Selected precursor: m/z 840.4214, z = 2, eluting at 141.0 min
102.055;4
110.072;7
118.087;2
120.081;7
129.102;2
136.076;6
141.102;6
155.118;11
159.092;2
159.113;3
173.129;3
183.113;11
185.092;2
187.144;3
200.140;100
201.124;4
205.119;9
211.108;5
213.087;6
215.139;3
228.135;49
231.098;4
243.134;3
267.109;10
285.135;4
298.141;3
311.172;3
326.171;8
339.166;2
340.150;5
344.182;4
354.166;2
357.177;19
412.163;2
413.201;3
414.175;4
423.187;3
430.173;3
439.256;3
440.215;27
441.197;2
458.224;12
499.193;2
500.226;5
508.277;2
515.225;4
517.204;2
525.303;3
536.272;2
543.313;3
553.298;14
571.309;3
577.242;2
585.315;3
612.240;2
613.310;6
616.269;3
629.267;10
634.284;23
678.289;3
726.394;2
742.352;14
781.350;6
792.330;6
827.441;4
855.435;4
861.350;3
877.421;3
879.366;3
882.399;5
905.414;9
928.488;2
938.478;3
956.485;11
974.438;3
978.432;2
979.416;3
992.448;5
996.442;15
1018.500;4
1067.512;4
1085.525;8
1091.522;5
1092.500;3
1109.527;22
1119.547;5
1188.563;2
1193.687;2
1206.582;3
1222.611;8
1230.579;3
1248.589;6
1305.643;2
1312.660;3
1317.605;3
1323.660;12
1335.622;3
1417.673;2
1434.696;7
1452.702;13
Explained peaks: 118.087 is y1; 205.119 is y2; 634.284 is y5; 781.350 is y6; 882.399 is y7; 996.442 is y8; 1109.527 is y9; 1222.611 is y10; 1323.660 is y11; 1452.702 is y12; 228.135 is b2; 357.177 is b3; 458.224 is b4; 571.309 is b5; 1312.660 is b11; 616.269 is y5-H2O; 978.432 is y8-H2O; 979.416 is y8-NH3; 1091.522 is y9-H2O; 1092.500 is y9-NH3; 1305.643 is y11-H2O; 1434.696 is y12-H2O; 211.108 is b2-NH3; 339.166 is b3-H2O; 340.150 is b3-NH3; 440.215 is b4-H2O; 441.197 is b4-NH3; 553.298 is b5-H2O; 200.140 is a2; 543.313 is a5; 187.144 is internal TI-CO; 213.087 is internal ET-H2O; 215.139 is internal TI; 231.098 is internal ET; 243.134 is internal IE; 267.109 is internal HQ[+0.9840]; 285.135 is internal FH; 326.171 is internal IET-H2O; 344.182 is internal IET; 414.175 is internal FHQ[+0.9840]; 430.173 is internal HQ[+0.9840]Y; 500.226 is internal NTFH; 515.225 is internal TFHQ[+0.9840]; 517.204 is internal HQ[+0.9840]YS; 577.242 is internal FHQ[+0.9840]Y; 102.055 is immonium E; 110.072 is immonium H; 120.081 is immonium F; 136.076 is immonium Y
Proposed peptides:
#1 NIETIINTFHQ[+0.9840]YSV (prob. 99%)
PTMs: deamidation on Q11
Monoisotopic mass: 1678.8203 Da
Taxon: Homo sapiens
Order not shown by the fragments: N1-I2, H10-Q11

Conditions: The sample derives from Homo sapiens. Conditions of this sample: material: stimulated saliva; extract: LysC and trypsin digest; method: nano-LC C18 reversed phase, Q Exactive HF, top12 DDA HCD. Fragmentation was done with HCD.